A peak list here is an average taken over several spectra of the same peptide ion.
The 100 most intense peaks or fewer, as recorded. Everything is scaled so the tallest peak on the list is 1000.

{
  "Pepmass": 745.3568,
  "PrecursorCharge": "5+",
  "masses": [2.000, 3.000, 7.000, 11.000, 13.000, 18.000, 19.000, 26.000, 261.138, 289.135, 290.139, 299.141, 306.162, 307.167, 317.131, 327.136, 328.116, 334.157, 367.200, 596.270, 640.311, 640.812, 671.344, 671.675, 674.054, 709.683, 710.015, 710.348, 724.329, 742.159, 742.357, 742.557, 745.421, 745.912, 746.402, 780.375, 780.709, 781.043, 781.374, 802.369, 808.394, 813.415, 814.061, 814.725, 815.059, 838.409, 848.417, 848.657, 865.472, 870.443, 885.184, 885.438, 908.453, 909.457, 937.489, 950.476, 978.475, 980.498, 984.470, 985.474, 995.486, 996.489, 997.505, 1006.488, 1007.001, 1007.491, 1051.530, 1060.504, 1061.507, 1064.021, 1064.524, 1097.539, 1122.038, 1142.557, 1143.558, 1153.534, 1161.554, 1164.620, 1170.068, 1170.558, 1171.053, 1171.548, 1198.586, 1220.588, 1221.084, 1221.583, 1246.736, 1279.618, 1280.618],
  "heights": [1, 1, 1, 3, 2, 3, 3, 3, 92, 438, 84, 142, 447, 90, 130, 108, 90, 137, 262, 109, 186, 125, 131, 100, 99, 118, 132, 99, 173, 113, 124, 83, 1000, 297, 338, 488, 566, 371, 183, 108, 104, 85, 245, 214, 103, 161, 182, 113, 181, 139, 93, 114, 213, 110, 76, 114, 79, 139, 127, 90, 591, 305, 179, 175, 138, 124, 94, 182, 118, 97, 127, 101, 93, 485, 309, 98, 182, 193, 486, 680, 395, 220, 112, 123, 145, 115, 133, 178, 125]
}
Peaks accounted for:
367.200,y3
596.270,y5
724.329,y6
908.453,y8
995.486,y9
1142.557,y10
1279.618,y11
640.311,y11²⁺
671.344,y18³⁺
1064.021,y19²⁺
709.683,y19³⁺
1170.068,y21²⁺
780.375,y21³⁺
1220.588,y22²⁺
814.061,y22³⁺
334.157,b2
997.505,y18-H2O²⁺
1161.554,y21-NH3²⁺
802.369,b7-NH3
1153.534,b10-NH3
306.162,a2
328.116,PDD internal
307.167,a2 isotope
640.812,y11²⁺ isotope
671.675,y18³⁺ isotope
710.015,y19³⁺ isotope
710.348,y19³⁺ 2nd isotope
780.709,y21³⁺ isotope
781.043,y21³⁺ 2nd isotope
781.374,y21³⁺ 3rd isotope
909.457,y8 isotope
996.489,y9 isotope
1064.524,y19²⁺ isotope
1143.558,y10 isotope
1170.558,y21²⁺ isotope
1171.053,y21²⁺ 2nd isotope
1171.548,y21²⁺ 3rd isotope
1221.084,y22²⁺ isotope
1221.583,y22²⁺ 2nd isotope
1280.618,y11 isotope
Candidate peptides:
1. WFNADKGFGFITPDDGSKDVFVHFSAIQNDGYK [good, 90%]
Mods: none
Calculated mass: 3721.7478 Da
From protein: Cold shock protein CspA (cspA, P0A9X9)
Location: 11-43

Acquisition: Material from Escherichia coli was analysed. The data were collected using HCD fragmentation.